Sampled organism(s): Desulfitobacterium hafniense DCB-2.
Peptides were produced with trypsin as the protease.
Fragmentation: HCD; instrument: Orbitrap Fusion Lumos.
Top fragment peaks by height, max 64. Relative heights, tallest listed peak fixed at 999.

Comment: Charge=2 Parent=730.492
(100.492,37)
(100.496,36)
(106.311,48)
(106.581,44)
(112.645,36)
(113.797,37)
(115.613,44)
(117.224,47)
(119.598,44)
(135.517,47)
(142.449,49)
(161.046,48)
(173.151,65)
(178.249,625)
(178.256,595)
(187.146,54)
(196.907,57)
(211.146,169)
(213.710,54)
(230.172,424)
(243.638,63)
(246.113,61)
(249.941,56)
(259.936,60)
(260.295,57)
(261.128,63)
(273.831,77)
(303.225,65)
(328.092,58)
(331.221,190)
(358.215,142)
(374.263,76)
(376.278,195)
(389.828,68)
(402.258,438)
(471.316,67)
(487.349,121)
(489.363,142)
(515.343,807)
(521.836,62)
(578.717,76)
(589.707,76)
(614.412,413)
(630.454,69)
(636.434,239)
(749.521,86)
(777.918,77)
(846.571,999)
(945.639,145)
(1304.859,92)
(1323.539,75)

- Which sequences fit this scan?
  {"(tmt)-TALVPLFLK(tmt)": "99%"}

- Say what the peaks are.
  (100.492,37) unassigned
(100.496,36) unassigned
(106.311,48) unassigned
(106.581,44) unassigned
(112.645,36) unassigned
(113.797,37) unassigned
(115.613,44) unassigned
(117.224,47) unassigned
(119.598,44) unassigned
(135.517,47) unassigned
(142.449,49) unassigned
(161.046,48) unassigned
(173.151,65) unassigned
(178.249,625) unassigned
(178.256,595) unassigned
(187.146,54) unassigned
(196.907,57) unassigned
(211.146,169) internal PL
(213.710,54) unassigned
(230.172,424) cleaved tag
(243.638,63) unassigned
(246.113,61) unassigned
(249.941,56) unassigned
(259.936,60) unassigned
(260.295,57) unassigned
(261.128,63) unassigned
(273.831,77) unassigned
(303.225,65) a1
(328.092,58) unassigned
(331.221,190) b1
(358.215,142) internal PLF
(374.263,76) a2
(376.278,195) y1
(389.828,68) unassigned
(402.258,438) b2
(471.316,67) unassigned
(487.349,121) a3
(489.363,142) y2
(515.343,807) b3
(521.836,62) unassigned
(578.717,76) unassigned
(589.707,76) unassigned
(614.412,413) b4
(630.454,69) unassigned
(636.434,239) y3
(749.521,86) y4
(777.918,77) unassigned
(846.571,999) y5
(945.639,145) y6
(1304.859,92) unassigned
(1323.539,75) unassigned

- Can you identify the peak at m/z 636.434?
  m/z 636.434 corresponds to y3, i.e. the last 3 residues (FLK), charge 1+.